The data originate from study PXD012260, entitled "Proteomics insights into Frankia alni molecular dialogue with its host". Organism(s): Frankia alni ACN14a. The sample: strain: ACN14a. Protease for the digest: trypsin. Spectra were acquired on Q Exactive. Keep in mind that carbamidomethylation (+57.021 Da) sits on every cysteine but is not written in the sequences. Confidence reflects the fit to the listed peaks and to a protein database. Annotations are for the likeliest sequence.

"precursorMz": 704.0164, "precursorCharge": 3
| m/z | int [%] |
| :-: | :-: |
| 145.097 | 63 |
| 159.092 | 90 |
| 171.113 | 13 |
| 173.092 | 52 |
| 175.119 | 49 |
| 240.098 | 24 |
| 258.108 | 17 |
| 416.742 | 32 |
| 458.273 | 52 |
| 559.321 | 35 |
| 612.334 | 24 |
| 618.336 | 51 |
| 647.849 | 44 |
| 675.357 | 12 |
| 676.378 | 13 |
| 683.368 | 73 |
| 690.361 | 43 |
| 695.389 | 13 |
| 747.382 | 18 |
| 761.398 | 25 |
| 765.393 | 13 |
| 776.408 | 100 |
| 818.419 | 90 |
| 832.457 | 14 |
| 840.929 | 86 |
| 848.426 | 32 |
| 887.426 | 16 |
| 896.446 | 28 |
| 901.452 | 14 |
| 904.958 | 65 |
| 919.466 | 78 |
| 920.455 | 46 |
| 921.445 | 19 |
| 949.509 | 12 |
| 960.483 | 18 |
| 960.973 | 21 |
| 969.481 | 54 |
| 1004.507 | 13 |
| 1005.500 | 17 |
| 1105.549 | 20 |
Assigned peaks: 175.12: y1 | 676.38: y6 | 416.74: y7²⁺ | 612.33: y10²⁺ | 647.85: y11²⁺ | 683.37: y12²⁺ | 776.41: y13²⁺ | 840.93: y14²⁺ | 904.96: y15²⁺ | 969.48: y16²⁺ | 173.09: b2 | 896.45: y15-NH3²⁺ | 960.48: y16-H2O²⁺ | 960.97: y16-NH3²⁺ | 145.10: a2 | 240.10: internal EQ-H2O | 258.11: internal EQ | 159.09: imm(W)
Suggested sequence: TAEQEWAAYLDRFPSVAR
Chance of being right: 99%
Mods: none
Formula: C95H140N26O29
Intensity explained: 57%
Bonds covered: 10 of 17
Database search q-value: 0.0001
Species: Frankia alni
Probable co-eluting peptide: IGHGLAESLAQLATEPAQFR, charge 3, m/z 703.71; its peaks: 171.11: b2 | 618.34: y5 | 747.38: y6 | 765.39: b8 | 848.43: y7 | 919.47: y8 | 949.51: b10